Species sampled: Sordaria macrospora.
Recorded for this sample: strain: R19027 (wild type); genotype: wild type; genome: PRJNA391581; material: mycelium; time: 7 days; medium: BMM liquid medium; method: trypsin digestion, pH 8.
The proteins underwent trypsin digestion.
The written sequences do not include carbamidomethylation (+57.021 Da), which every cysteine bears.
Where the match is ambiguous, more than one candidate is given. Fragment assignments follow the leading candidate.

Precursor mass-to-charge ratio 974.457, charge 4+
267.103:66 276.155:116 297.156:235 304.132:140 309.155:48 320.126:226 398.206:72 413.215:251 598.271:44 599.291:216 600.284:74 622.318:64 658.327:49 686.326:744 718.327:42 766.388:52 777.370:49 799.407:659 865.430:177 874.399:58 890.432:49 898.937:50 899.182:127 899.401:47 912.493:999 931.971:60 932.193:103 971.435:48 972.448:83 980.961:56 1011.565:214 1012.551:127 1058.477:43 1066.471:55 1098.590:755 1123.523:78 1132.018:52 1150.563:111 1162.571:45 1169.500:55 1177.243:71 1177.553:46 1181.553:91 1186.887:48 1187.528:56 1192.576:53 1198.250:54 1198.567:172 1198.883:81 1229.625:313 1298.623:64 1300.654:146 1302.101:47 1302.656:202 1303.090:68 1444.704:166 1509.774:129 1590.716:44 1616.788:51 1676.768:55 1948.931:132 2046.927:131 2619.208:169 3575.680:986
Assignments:
m/z 276.155: y(2)
m/z 413.215: y(3)
m/z 599.291: y(4)
m/z 686.326: y(5)
m/z 799.407: y(6)
m/z 912.493: y(7)
m/z 1011.565: y(8)
m/z 1098.590: y(9)
m/z 1229.625: y(10)
m/z 1300.654: y(11)
m/z 1444.704: y(13)
m/z 2619.208: y(24)
m/z 304.132: b(3)
m/z 600.284: b(6)
m/z 1177.553: b(12)
m/z 1132.018: b(22)²⁺
m/z 1058.477: b(21)-H2O²⁺
m/z 1123.523: b(22)-NH3²⁺
m/z 297.156: int. PQA
m/z 398.206: int. TPQA
Peptide call: AMTPQATGGFSQVGQRPM[Oxidation]ASNESTGSAMSVLLSWHEK
Assignment confidence: fair
Other candidates: AM[Oxidation]TPQATGGFSQVGQRPMASNESTGSAMSVLLSWHEK, speculative
Localization is not certain.
Source protein: Actin-related protein 2/3 complex subunit 5 (SMACR_09493, A0A8S8Z9M2)
Neutral mass: 3893.799 Da